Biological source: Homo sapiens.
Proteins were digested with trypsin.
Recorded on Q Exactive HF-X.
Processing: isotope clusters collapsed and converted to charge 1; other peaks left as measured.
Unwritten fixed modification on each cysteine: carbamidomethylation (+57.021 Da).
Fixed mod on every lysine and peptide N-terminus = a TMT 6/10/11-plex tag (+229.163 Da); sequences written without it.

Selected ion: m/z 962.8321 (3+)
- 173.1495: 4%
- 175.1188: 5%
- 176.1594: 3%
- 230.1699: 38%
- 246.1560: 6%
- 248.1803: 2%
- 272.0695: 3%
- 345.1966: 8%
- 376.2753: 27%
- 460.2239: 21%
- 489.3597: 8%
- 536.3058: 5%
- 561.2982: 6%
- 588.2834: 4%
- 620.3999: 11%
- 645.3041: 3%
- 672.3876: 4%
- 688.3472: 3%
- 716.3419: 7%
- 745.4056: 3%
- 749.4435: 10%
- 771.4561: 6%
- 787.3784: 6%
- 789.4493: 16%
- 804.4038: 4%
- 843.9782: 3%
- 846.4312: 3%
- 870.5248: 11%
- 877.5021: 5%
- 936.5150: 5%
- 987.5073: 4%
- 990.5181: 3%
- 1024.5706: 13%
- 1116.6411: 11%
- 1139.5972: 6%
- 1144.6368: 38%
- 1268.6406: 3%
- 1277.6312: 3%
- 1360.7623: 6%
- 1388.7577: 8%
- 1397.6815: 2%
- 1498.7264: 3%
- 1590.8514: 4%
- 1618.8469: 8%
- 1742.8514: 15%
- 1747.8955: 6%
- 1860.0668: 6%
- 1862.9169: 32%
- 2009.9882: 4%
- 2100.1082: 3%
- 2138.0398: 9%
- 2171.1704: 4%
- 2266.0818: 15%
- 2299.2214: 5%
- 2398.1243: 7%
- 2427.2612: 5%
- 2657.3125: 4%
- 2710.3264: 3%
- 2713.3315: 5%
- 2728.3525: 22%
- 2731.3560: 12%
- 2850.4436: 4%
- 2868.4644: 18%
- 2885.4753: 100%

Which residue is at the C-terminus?
Lysine, K.

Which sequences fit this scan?
DDQGAAKPFTEEDFQEMIK
Conf.: 0.99
Could also be: none close

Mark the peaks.
  230.1699 whole tag
  345.1966 b1
  376.2753 y1
  460.2239 b2
  489.3597 y2
  561.2982 y7-H2O^2
  588.2834 b3
  620.3999 y3
  645.3041 b4
  688.3472 a5
  716.3419 b5
  745.4056 b10^2
  749.4435 y4
  787.3784 b6
  877.5021 y5
  1024.5706 y6
  1116.6411 a7
  1139.5972 y7
  1144.6368 b7
  1268.6406 y8
  1360.7623 a9
  1388.7577 b9
  1397.6815 y9
  1498.7264 y10
  1590.8514 a11
  1618.8469 b11
  1742.8514 y12
  1747.8955 b12
  1862.9169 b13
  2009.9882 b14
  2100.1082 y13
  2138.0398 b15
  2299.2214 y16
  2398.1243 b17
  2427.2612 y17

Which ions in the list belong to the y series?
y1, y2, y3, y4, y5, y6, y7, y8, y9, y10, y12, y13, y16 and y17.

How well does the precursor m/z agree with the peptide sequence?
Using the theoretical m/z of 962.8315, one obtains an error of +0.7 ppm.